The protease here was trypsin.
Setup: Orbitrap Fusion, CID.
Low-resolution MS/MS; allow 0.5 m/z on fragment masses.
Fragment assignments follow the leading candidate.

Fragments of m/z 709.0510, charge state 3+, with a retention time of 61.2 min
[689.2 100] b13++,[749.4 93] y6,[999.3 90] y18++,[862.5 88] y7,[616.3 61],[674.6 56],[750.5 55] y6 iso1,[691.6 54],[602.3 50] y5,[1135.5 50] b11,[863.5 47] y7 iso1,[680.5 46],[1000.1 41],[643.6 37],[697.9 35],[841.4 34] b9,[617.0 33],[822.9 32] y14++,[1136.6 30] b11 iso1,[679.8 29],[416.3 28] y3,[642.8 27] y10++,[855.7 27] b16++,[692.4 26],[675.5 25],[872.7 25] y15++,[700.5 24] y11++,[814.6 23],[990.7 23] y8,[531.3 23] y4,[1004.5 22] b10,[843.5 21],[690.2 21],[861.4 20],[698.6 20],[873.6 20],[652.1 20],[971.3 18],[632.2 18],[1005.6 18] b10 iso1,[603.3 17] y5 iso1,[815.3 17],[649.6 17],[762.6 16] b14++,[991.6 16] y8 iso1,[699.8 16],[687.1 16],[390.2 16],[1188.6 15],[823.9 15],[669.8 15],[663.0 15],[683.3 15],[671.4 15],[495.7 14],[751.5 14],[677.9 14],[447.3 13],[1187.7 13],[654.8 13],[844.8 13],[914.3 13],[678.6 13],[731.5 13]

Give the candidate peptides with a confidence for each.
KGPVVASSDYMKLFADQIR (very high)